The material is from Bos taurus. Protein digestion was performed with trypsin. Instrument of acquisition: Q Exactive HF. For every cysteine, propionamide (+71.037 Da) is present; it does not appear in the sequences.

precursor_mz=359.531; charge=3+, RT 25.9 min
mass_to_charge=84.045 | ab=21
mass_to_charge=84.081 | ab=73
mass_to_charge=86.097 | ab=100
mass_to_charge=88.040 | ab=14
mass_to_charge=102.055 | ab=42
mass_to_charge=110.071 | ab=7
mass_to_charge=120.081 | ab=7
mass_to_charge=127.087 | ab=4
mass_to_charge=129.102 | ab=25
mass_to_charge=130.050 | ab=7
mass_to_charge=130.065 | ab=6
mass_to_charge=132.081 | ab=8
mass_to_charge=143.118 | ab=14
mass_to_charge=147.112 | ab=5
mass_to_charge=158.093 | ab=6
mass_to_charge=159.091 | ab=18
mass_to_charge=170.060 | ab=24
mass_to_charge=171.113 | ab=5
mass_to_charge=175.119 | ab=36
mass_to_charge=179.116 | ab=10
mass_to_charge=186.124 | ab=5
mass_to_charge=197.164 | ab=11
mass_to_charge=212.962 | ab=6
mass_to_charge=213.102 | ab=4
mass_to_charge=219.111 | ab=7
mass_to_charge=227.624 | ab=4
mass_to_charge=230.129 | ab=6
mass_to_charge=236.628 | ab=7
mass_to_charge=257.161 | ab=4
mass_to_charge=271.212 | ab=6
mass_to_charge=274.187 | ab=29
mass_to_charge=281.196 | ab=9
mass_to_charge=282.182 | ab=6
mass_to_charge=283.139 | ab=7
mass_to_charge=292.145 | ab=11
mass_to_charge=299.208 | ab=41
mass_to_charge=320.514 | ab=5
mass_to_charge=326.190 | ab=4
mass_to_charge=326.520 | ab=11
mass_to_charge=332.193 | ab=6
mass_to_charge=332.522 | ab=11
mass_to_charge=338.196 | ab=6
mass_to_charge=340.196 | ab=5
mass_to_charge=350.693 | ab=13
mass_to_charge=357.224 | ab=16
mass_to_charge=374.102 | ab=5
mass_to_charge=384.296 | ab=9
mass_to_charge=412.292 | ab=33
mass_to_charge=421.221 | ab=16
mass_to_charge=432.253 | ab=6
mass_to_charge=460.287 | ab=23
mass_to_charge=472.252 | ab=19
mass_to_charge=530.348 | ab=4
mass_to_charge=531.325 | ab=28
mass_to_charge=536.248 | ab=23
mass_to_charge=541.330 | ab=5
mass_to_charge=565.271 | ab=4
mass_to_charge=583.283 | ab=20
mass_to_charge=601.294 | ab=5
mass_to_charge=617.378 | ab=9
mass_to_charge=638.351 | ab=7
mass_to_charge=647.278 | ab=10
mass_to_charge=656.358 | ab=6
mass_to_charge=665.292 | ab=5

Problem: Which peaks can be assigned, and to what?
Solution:
* 84.045 = imm E-H2O
* 84.081 = imm K-NH3
* 86.097 = imm L/I
* 88.040 = imm D
* 102.055 = imm E
* 158.093 = y1-NH3+
* 175.119 = y1+
* 186.124 = b2+
* 257.161 = y2-NH3+
* 271.212 = a3+
* 274.187 = y2+
* 281.196 = b3-H2O+
* 282.182 = b3-NH3+
* 299.208 = b3+
* 338.196 = precursor-CH4SO+++
* 357.224 = y3-CH4SO+
* 384.296 = a4+
* 412.292 = b4+
* 421.221 = y3+
* 472.252 = y4-CH4SO+
* 536.248 = y4+
* 541.330 = b5+
* 601.294 = y5-CH4SO+
* 638.351 = b6-H2O+
* 647.278 = y5-H2O+
* 656.358 = b6+
* 665.292 = y5+

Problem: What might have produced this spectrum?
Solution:
- KGILEDM(ox)VR | 0.99

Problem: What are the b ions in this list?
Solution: b2, b3, b4, b5 and b6.